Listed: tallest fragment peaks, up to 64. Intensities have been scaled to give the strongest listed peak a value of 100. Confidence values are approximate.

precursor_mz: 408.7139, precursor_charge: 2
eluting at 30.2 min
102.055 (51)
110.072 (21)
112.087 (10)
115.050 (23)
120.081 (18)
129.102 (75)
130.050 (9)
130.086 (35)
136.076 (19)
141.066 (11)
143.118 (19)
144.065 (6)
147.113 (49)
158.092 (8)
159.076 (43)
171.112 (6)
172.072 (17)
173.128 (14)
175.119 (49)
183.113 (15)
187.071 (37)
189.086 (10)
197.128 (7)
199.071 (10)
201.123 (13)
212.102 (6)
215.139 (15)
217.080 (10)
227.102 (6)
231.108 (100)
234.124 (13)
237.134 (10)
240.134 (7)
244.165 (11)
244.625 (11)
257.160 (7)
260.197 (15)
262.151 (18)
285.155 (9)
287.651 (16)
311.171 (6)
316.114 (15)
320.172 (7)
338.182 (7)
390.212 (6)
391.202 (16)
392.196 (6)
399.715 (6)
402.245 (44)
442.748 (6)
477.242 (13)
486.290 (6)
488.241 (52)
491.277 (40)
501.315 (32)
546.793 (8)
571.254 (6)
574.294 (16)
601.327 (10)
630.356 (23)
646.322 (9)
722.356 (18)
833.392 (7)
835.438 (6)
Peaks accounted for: {"175.119": "y1 +R", "402.245": "y4 +GAV", "501.315": "y5 +V", "630.356": "y6 +E", "187.071": "b2 +DA", "316.114": "b3 +E", "158.092": "y1-NH3", "257.160": "y2-NH3", "159.076": "a2", "102.055": "imm. E", "112.087": "imm. R-NH3"}
Likeliest peptide: DAEVGAVR
Certainty: high, 98%
Modified residues: none | Formula: C33H57N11O13 | Error: -0.6 ppm | Cleavages seen: 4 of 7 | Protein: Tapasin-related protein (Tapbpl, Q8VD31) | Neutral mass: 815.413 Da | Stretches of unproven order: D1-A2, G5-V7

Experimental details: Derived from Mus musculus. Sample details: genotype: wild type; material: lung; extract: integral membrane fraction (carbonate-extracted); time: adult. Enzymatic digestion was performed using trypsin.